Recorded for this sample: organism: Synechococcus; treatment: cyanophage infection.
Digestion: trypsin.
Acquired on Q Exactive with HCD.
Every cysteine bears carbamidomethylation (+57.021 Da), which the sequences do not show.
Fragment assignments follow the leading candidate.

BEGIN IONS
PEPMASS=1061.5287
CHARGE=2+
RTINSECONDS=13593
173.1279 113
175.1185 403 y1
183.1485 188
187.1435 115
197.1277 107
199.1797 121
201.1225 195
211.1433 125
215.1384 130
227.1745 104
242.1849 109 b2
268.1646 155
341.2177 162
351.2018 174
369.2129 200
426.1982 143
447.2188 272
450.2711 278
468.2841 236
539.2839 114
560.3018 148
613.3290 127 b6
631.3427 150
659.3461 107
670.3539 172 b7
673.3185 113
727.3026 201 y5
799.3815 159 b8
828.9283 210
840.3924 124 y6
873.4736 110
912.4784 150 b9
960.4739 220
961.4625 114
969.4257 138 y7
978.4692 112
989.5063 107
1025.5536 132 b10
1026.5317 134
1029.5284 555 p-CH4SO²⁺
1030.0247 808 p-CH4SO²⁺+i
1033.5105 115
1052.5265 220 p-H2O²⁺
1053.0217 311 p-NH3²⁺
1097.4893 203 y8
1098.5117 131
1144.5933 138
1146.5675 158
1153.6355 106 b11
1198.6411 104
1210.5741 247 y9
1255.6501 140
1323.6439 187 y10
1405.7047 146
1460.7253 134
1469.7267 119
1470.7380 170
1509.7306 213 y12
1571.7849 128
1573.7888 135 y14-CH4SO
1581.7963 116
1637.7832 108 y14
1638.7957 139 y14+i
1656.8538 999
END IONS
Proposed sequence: LKDQGAGEILQEIFEM(ox)ER, probability 0.99
Modified residues: oxidation on M16; Chemical formula: C91H148N24O32S; Calculated mass: 2121.0412 Da; Share of listed intensity explained: 41%; Bond coverage: 11 of 17; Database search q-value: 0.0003; Order taken from the database: L1-K2, D3-Q4, G5-A6, F14-E17